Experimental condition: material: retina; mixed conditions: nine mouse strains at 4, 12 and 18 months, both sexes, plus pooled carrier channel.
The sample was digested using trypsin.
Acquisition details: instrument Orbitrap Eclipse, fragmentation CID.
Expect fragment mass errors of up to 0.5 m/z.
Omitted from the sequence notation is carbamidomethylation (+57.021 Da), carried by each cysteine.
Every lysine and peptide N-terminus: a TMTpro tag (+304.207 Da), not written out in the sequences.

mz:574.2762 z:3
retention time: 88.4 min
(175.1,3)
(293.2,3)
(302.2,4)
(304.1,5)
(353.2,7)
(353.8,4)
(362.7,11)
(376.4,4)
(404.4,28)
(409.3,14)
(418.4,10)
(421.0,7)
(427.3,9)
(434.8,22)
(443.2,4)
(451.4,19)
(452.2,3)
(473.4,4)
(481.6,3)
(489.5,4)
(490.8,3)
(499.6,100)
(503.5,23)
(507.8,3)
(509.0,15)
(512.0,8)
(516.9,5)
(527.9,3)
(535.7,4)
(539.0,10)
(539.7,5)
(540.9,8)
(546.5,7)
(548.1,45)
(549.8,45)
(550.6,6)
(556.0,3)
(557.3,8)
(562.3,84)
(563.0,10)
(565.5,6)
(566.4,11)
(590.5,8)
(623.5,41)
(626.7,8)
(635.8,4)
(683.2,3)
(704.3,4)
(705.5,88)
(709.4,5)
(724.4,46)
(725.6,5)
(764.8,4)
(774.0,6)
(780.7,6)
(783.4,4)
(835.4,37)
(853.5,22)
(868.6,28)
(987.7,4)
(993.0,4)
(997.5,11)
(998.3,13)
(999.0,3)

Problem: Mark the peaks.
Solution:
* 499.6 = b5^2
* 705.5 = b3
* 724.4 = y6
* 549.8 = b6^2
* 623.5 = y5
* 868.6 = b4
* 404.4 = b1
* 434.8 = b4^2
* 853.5 = y7
* 451.4 = y3
* 509.0 = y8^2
* 566.4 = y4
* 997.5 = b5
* 362.7 = y6^2
* 418.4 = y7-18^2
* 427.3 = y7^2
* 590.5 = b2
* 557.3 = y9-18^2
* 540.9 = b6-18^2
* 774.0 = b10^2
* 709.4 = b9^2
* 376.4 = a1

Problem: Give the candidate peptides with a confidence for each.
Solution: {"VWDYETGDFER": 0.99}

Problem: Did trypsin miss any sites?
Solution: Missed sites: 0.

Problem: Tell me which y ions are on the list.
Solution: y3, y4, y5, y6, y7 and y8.